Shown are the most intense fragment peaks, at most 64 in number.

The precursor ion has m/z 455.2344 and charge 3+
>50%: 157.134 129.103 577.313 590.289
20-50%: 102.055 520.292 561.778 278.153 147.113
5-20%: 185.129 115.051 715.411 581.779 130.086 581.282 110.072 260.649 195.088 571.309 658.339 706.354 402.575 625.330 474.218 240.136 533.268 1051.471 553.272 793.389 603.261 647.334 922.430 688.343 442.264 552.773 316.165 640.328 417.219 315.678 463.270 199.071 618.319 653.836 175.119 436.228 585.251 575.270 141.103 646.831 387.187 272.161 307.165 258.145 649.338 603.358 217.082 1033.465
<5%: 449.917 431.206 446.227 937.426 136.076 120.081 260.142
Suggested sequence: AIKEESEGK[+114.0429]MK
How sure: very strong, 99%
PTMs: a diglycine remnant of ubiquitin on K9; Calculated monoisotopic mass: 1362.6813 Da; Matched intensity: 70%
Peak labels: y1 at 147.113, y2 at 278.153, y3 at 520.292, y3^2 at 260.649, y4 at 577.313, y5 at 706.354, y6 at 793.389, y7 at 922.430, y8 at 1051.471, y9^2 at 590.289, y10^2 at 646.831, b2 at 185.129, b4 at 442.264, b5 at 571.309, b6 at 658.339, y1-H2O at 129.103, y1-NH3 at 130.086, y2-H2O at 260.142, y5-H2O at 688.343, y8-H2O at 1033.465, y9-H2O^2 at 581.282, y9-NH3^2 at 581.779, b6-H2O at 640.328, a2 at 157.134, internal ES-H2O at 199.071, internal ES at 217.082, internal KE-H2O at 240.136, internal KE at 258.145, internal KEE at 387.187, internal GK[+114.0429]M at 431.206, internal KEES at 474.218, imm. E at 102.055

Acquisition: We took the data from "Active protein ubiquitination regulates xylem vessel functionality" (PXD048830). Origin (species): Arabidopsis thaliana. Conditions of this sample: material: seedling; treatment: dexamethasone (DEX); dose: 10 uM; time: 6 h; medium: Murashige and Skoog medium; extract: ubiquitin remnant (K-ε-GG) peptide immunoprecipitation. Peptides were generated by digestion with trypsin. Measured on Q Exactive Plus (HCD).